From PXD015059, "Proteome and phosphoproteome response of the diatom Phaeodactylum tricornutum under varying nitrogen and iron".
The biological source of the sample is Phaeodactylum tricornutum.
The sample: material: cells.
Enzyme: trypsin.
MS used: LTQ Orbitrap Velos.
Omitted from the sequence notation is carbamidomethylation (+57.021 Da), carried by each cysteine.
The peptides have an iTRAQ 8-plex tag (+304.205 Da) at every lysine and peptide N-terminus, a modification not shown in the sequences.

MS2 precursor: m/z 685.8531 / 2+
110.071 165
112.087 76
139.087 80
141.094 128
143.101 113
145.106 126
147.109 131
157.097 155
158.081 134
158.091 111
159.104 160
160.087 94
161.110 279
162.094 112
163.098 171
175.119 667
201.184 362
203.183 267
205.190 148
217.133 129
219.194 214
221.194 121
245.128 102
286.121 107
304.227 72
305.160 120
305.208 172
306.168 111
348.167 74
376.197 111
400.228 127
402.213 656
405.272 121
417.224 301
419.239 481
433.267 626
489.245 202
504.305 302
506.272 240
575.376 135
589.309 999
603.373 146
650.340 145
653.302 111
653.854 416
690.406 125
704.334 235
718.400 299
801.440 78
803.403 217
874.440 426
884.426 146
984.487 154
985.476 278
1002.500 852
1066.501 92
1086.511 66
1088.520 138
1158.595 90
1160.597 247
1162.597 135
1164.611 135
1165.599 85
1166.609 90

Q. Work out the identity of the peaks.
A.
ion	m/z
y1	175.119
y3	419.239
y4	506.272
y5	653.302
b1	433.267
b2	504.305
b3	603.373
b4	718.400
y1-NH3	158.091
y2-NH3	305.160
y3-NH3	402.213
y4-NH3	489.245
y4-NH3(2+)	245.128
y5-CH4SO	589.309
y6-CH4SO	704.334
y7-CH4SO	803.403
y8-CH4SO	874.440
b5-CH4SO	801.440
a1	405.272
a3	575.376
a4	690.406
parent-CH4SO(2+)	653.854
immonium R-NH3	112.087

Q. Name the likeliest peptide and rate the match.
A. QAVDM(+15.99)SPFR
Posterior probability: 0.99

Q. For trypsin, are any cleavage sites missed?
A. No, none.

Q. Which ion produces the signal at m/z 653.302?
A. m/z 653.302 = y5; the last 5 residues (MSPFR), charge 1+.

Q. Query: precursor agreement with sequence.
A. Theoretical m/z 685.8556; mass error -3.7 ppm.